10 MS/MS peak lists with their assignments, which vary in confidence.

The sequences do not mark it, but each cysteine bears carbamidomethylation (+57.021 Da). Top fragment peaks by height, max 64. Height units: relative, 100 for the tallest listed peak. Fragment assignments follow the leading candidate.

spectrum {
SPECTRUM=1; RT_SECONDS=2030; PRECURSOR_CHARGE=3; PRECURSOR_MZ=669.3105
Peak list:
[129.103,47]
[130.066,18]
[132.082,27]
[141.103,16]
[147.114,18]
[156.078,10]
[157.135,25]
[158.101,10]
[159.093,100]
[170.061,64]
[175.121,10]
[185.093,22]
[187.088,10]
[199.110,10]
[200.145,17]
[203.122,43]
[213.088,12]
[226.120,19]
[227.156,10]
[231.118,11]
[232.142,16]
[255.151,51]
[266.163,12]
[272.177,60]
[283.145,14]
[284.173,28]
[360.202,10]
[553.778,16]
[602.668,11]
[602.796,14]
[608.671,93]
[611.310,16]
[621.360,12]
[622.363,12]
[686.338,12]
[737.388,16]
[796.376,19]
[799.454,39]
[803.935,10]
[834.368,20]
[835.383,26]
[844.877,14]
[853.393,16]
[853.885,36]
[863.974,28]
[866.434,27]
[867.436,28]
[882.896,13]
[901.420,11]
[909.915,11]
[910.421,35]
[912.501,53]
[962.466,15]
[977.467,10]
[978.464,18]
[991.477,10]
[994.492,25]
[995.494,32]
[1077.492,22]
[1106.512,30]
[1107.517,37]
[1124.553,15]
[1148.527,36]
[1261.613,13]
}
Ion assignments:
- 147.114: y1
- 284.173: y2
- 834.368: y6
- 962.466: y7
- 1077.492: y8
- 1148.527: y9
- 1261.613: y10
- 796.376: y13++
- 853.885: y14++
- 910.421: y15++
- 129.103: y1-H2O
- 266.163: y2-H2O
- 686.338: y11-H2O++
- 844.877: y14-H2O++
- 901.420: y15-H2O++
- 272.177: a2
- 159.093: immonium W
Peptide candidates:
1) WLDSN(deam)QLADKEEYEHK 0.80
2) WLDSNQ(deam)LADKEEYEHK 0.15
The doubt is over which residue is modified.

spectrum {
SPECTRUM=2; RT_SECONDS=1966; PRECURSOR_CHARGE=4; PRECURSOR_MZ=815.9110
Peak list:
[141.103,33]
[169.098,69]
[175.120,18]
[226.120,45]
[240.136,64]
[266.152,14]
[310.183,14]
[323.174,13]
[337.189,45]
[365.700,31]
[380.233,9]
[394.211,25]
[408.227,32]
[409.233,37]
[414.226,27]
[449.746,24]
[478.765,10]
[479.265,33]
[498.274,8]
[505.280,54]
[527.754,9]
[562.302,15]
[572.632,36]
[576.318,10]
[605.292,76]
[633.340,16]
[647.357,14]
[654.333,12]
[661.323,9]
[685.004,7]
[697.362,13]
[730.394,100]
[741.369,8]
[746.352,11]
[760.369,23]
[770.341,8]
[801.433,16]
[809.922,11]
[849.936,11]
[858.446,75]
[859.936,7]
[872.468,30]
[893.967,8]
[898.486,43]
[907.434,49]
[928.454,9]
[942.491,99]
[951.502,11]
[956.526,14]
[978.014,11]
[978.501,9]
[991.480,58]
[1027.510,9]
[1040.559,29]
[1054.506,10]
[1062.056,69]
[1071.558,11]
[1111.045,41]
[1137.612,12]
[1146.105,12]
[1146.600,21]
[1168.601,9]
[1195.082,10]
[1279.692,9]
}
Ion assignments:
- 175.120: y1
- 409.233: y3
- 770.341: y6
- 1054.506: y8
- 527.754: y8++
- 746.352: y12++
- 907.434: y15++
- 605.292: y15+++
- 991.480: y17++
- 661.323: y17+++
- 685.004: y18+++
- 1111.045: y20++
- 1195.082: y22++
- 240.136: b3
- 337.189: b4
- 408.227: b5
- 479.265: b6
- 576.318: b7
- 647.357: b8
- 872.468: b10
- 1040.559: b12
- 1137.612: b13
- 1279.692: b15
- 956.526: y8-H3PO4
- 478.765: y8-H3PO4++
- 1071.558: y9-H3PO4
- 1168.601: y10-H3PO4
- 697.362: y12-H3PO4++
- 809.922: y14-H3PO4++
- 858.446: y15-H3PO4++
- 893.967: y16-H3PO4++
- 942.491: y17-H3PO4++
- 978.014: y18-H3PO4++
- 1062.056: y20-H3PO4++
- 1146.105: y22-H3PO4++
- 380.233: a5
- 141.103: internal-AP-CO
- 169.098: internal-AP
- 226.120: internal-PQ
- 266.152: internal-APP
- 323.174: internal-PQP
- 394.211: internal-PAPQ
- 505.280: internal-PPAAPA
- 562.302: internal-PAPQPA
- 1146.600: y22-H3PO4++ iso1
Peptide candidates:
1) AAPPAAPAPQPAPAAPAPPQPQPDQRPPS(ph)PHR 0.95
Cleavages seen: 17 of 31; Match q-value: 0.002; Protein's organism: Trichoplusia ni

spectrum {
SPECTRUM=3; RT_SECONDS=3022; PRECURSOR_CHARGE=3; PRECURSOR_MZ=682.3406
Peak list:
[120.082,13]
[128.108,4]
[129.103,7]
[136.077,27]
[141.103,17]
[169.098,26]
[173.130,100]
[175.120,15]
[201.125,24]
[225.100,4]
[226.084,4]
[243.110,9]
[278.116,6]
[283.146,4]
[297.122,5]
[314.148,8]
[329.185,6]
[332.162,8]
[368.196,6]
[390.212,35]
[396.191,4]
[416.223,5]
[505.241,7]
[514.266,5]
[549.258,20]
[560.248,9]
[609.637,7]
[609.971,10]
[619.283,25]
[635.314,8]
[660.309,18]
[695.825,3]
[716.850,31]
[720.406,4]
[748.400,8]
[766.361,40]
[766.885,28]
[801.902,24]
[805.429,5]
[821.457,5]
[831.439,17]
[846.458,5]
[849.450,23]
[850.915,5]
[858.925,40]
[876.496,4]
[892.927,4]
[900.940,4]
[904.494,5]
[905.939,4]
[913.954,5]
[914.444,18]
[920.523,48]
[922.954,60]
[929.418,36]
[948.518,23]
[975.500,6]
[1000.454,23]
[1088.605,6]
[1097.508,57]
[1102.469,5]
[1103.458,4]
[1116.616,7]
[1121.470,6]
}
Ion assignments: no assignments
Peptide candidates: no reliable match

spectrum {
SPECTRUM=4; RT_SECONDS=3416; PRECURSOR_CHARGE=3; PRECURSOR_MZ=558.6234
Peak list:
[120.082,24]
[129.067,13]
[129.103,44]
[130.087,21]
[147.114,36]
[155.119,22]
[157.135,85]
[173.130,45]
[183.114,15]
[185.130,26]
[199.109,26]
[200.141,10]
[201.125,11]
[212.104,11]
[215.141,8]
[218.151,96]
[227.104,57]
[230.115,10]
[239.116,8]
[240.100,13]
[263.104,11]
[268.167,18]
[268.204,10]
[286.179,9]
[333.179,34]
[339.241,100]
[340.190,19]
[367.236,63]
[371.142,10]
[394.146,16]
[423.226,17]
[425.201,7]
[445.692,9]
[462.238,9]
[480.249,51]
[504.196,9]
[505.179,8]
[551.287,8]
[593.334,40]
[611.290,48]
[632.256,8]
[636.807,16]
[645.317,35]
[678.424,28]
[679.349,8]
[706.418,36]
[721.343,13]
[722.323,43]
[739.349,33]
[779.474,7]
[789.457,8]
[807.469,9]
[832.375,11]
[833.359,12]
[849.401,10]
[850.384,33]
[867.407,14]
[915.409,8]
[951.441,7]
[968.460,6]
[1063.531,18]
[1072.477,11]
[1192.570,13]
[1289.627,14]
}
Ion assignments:
- 147.114: y1
- 218.151: y2
- 333.179: y3
- 480.249: y4
- 611.290: y5
- 739.349: y6
- 867.407: y7
- 968.460: y8
- 1192.570: y10
- 1289.627: y11
- 645.317: y11++
- 185.130: b2
- 286.179: b3
- 593.334: b6
- 706.418: b7
- 807.469: b8
- 129.103: y1-H2O
- 130.087: y1-NH3
- 200.141: y2-H2O
- 201.125: y2-NH3
- 462.238: y4-H2O
- 721.343: y6-H2O
- 722.323: y6-NH3
- 849.401: y7-H2O
- 850.384: y7-NH3
- 425.201: y7-H2O++
- 1063.531: y9-H2O
- 636.807: y11-NH3++
- 268.167: b3-H2O
- 367.236: b4-H2O
- 789.457: b8-H2O
- 157.135: a2
- 678.424: a7
- 779.474: a8
- 212.104: internal-TQ-H2O
- 215.141: internal-LT
- 230.115: internal-TQ
- 263.104: internal-FD
- 394.146: internal-MFD
- 423.226: internal-PE(-h2o)LT
- 551.287: internal-PE(-h2o)LTQ
- 679.349: internal-PE(-h2o)LTQQ
- 120.082: immonium F
Peptide candidates:
1) ALTVPE(-h2o)LTQQMFDAK 0.70
2) ALTVPELT(-h2o)QQMFDAK 0.10
The doubt is over which residue is modified.

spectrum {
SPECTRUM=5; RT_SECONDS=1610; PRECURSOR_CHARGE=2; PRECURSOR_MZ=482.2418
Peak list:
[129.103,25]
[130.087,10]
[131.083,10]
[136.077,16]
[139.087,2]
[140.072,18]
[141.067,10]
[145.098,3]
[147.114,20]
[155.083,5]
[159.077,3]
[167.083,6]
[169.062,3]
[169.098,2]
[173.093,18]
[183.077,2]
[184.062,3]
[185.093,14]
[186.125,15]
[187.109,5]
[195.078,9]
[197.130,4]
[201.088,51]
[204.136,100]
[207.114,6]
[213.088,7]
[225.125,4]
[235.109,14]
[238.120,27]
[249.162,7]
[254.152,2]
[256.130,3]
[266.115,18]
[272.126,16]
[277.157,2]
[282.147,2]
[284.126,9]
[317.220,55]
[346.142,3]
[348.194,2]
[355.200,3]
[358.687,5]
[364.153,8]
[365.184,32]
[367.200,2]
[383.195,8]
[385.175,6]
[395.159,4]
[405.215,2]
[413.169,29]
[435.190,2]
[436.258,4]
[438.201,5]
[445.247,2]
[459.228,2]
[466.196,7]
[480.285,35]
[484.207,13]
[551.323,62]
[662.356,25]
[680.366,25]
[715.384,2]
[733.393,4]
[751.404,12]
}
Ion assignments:
- 147.114: y1
- 204.136: y2
- 317.220: y3
- 480.285: y4
- 551.323: y5
- 680.366: y6
- 751.404: y7
- 213.088: b2
- 284.126: b3
- 413.169: b4
- 484.207: b5
- 129.103: y1-H2O
- 130.087: y1-NH3
- 186.125: y2-H2O
- 187.109: y2-NH3
- 662.356: y6-H2O
- 733.393: y7-H2O
- 367.200: y7-H2O++
- 195.078: b2-H2O
- 266.115: b3-H2O
- 395.159: b4-H2O
- 466.196: b5-H2O
- 185.093: a2
- 256.130: a3
- 385.175: a4
- 145.098: internal-TA-CO
- 155.083: internal-TA-H2O
- 173.093: internal-TA
- 183.077: internal-AE-H2O
- 201.088: internal-AE
- 207.114: internal-AY-CO
- 235.109: internal-AY
- 249.162: internal-YL-CO
- 272.126: internal-AEA
- 277.157: internal-YL
- 346.142: internal-EAY-H2O
- 348.194: internal-AYL
- 364.153: internal-EAY
- 405.215: internal-AYLG
- 435.190: internal-AEAY
- 136.077: immonium Y
Peptide candidates:
1) (pyro)-ETAEAYLGK 0.75

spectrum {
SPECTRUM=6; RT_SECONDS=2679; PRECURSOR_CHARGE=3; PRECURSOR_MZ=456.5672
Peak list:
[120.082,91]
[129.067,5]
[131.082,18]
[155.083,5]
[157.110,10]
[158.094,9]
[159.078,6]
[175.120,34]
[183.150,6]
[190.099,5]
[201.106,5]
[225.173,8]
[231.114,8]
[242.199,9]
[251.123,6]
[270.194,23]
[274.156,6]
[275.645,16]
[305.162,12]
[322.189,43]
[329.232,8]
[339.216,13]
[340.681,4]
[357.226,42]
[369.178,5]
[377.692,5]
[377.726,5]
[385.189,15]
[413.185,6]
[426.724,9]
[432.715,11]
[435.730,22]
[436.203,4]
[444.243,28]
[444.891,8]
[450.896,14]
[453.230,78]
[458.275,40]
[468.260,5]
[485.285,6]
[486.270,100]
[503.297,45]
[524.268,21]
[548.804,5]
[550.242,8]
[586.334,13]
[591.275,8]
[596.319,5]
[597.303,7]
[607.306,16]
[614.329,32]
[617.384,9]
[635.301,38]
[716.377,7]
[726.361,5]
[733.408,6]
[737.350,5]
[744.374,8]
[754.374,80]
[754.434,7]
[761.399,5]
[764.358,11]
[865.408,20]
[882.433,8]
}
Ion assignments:
- 175.120: y1
- 322.189: y2
- 453.230: y3
- 524.268: y4
- 607.306: y5
- 754.374: y6
- 377.692: y6++
- 882.433: y7
- 270.194: b2
- 357.226: b3
- 486.270: b4
- 614.329: b5
- 761.399: b6
- 157.110: y1-H2O
- 158.094: y1-NH3
- 305.162: y2-NH3
- 436.203: y3-NH3
- 737.350: y6-NH3
- 369.178: y6-NH3++
- 865.408: y7-NH3
- 432.715: y7-H2O++
- 339.216: b3-H2O
- 468.260: b4-H2O
- 596.319: b5-H2O
- 744.374: b6-NH3
- 242.199: a2
- 329.232: a3
- 458.275: a4
- 586.334: a5
- 733.408: a6
- 450.896: precursor-NH3+++
- 155.083: internal-T(-h2o)A
- 231.114: internal-FT(-h2o)
- 120.082: immonium F
Peptide candidates:
1) RISEQFT(-h2o)AMFR 0.90
Cleavages seen: 9 of 10; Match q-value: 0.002

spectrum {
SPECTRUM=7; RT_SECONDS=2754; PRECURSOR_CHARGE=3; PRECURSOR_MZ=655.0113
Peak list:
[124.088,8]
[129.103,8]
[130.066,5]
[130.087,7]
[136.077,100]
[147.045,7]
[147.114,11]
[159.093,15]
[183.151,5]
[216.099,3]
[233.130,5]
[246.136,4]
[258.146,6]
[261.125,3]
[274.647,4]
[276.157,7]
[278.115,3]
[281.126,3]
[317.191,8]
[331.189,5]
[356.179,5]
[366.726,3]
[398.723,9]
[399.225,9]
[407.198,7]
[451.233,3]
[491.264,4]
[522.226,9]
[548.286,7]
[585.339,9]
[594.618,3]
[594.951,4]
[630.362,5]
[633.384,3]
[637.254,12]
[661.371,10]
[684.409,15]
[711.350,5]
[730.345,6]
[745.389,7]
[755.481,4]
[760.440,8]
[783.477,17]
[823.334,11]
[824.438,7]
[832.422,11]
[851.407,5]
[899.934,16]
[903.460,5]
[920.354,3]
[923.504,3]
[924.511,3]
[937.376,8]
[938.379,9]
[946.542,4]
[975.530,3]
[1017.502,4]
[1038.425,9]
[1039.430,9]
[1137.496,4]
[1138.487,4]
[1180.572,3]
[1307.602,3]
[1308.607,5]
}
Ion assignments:
- 630.362: y5
- 745.389: y6
- 832.422: y7
- 903.460: y8
- 1017.502: y9
- 1180.572: y10
- 585.339: b5
- 684.409: b6
- 783.477: b7
- 946.542: b8
- 755.481: a7
- 136.077: immonium Y
Peptide candidates:
1) SRIIDVVYNASN(deam)NELVR 0.95
Cleavages seen: 8 of 16; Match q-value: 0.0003

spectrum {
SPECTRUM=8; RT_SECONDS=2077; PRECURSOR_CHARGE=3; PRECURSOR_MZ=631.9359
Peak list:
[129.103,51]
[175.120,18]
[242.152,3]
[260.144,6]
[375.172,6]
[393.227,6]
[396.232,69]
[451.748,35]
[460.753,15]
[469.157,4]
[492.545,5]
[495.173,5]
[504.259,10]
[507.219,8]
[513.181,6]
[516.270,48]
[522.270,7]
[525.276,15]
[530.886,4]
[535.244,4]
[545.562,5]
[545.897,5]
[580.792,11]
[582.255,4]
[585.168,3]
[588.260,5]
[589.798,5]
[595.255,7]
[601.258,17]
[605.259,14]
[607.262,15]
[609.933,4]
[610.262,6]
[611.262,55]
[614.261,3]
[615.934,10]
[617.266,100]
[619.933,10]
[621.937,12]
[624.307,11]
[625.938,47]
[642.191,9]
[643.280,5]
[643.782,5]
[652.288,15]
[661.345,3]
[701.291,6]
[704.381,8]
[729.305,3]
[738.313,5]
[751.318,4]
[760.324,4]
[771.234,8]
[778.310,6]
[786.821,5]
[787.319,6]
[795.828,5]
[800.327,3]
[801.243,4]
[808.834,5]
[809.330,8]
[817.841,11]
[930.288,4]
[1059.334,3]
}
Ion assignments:
- 175.120: y1
- 393.227: y3
- 522.270: y4
- 396.232: y6++
- 460.753: y7++
- 525.276: y8++
- 652.288: y10++
- 760.324: y12++
- 507.219: y12+++
- 817.841: y13++
- 545.562: y13+++
- 588.260: y14+++
- 260.144: b2
- 375.172: b3
- 786.821: b13++
- 504.259: y4-H2O
- 661.345: y5-NH3
- 451.748: y7-H2O++
- 516.270: y8-H2O++
- 643.280: y10-H2O++
- 701.291: y11-NH3++
- 751.318: y12-H2O++
- 808.834: y13-H2O++
- 809.330: y13-NH3++
- 778.310: b13-NH3++
- 625.938: precursor-H2O+++
- 545.897: y13+++ iso1
- 643.782: y10-H2O++ iso1
- 787.319: b13++ iso1
Peptide candidates:
1) MKDTDSEEEIREAFR and a calcium ion in place of two protons (+37.947 Da), position not fixed by the fragments 0.90
Protein's organism: Trichoplusia ni

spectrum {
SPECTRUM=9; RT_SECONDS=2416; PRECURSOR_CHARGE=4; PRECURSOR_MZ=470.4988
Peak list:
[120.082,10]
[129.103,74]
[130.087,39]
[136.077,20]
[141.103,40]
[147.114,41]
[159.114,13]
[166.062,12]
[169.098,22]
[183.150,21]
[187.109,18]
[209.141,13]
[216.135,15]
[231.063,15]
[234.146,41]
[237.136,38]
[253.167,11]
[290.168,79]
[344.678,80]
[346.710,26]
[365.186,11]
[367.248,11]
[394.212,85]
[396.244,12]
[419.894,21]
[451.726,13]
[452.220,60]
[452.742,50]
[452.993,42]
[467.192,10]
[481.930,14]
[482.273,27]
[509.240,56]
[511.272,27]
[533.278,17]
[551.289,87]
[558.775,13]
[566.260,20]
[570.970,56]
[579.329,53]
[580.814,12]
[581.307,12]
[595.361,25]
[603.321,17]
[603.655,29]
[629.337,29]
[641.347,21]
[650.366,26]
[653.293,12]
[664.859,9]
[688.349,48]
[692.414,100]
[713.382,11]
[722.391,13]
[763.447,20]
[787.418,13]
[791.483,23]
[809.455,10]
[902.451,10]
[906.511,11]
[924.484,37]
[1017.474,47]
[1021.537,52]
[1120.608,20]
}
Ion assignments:
- 147.114: y1
- 234.146: y2
- 365.186: y3
- 452.220: y4
- 551.289: y5
- 688.349: y6
- 344.678: y6++
- 787.418: y7
- 394.212: y7++
- 902.451: y8
- 451.726: y8++
- 1017.474: y9
- 509.240: y9++
- 558.775: y10++
- 533.278: y14+++
- 570.970: y15+++
- 603.321: y16+++
- 452.742: y16++++
- 169.098: b2
- 650.366: b6
- 763.447: b7
- 664.859: b12++
- 129.103: y1-H2O
- 130.087: y1-NH3
- 216.135: y2-H2O
- 141.103: a2
- 159.114: internal-VS-CO
- 187.109: internal-VS
- 209.141: internal-VH-CO
- 231.063: internal-N(deam)D
- 237.136: internal-VH
- 367.248: internal-PIR
- 467.192: internal-N(deam)DVH
- 482.273: internal-IRPD
- 579.329: internal-PIRPD
- 692.414: internal-PIRPDL
- 452.993: y16++++ iso1
- 603.655: y16+++ iso1
Peptide candidates:
1) APIRPDLVN(deam)DVHVSMSK 0.99
Cleavages seen: 14 of 16; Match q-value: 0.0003; Protein's organism: Trichoplusia ni

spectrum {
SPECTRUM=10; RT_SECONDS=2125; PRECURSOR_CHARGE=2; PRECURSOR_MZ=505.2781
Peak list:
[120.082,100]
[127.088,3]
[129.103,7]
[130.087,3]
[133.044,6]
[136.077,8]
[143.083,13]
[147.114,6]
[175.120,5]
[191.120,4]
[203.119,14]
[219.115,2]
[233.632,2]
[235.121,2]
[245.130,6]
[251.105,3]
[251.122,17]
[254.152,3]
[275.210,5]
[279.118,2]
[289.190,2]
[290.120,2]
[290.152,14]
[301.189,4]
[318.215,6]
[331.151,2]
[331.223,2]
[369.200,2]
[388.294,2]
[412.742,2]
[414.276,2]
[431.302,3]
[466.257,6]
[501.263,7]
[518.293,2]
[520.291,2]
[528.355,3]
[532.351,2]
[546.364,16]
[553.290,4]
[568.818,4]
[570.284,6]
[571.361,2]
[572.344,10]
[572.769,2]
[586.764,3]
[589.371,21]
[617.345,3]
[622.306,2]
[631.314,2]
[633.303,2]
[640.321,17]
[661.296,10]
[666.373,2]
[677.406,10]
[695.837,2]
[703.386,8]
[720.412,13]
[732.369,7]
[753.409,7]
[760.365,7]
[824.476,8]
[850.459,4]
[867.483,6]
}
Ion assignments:
- 147.114: y1
- 318.215: y2
- 431.302: y3
- 532.351: y4
- 589.371: y5
- 720.412: y6
- 867.483: y7
- 143.083: b2
- 290.152: b3
- 129.103: y1-H2O
- 130.087: y1-NH3
- 301.189: y2-NH3
- 414.276: y3-NH3
- 571.361: y5-H2O
- 572.344: y5-NH3
- 703.386: y6-NH3
- 850.459: y7-NH3
- 191.120: internal-AF-CO
- 219.115: internal-AF
- 251.122: internal-FM-CO
- 279.118: internal-FM
- 290.120: internal-MGT
- 120.082: immonium F
Peptide candidates:
1) AAFMGTLK(carb)K 0.90
Cleavages seen: 7 of 8; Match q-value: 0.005; Protein's organism: Trichoplusia ni

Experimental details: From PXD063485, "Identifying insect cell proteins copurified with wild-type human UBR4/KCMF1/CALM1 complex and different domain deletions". The sample derives from Trichoplusia ni. The sample: strain: High Five cells; material: purified recombinant human UBR4/KCMF1/CALM1 complex with copurified insect proteins; extract: HisTrap affinity and size-exclusion purification. Digestion: trypsin. Mass spectrometer: Orbitrap Exploris 480. Fragmentation method: HCD.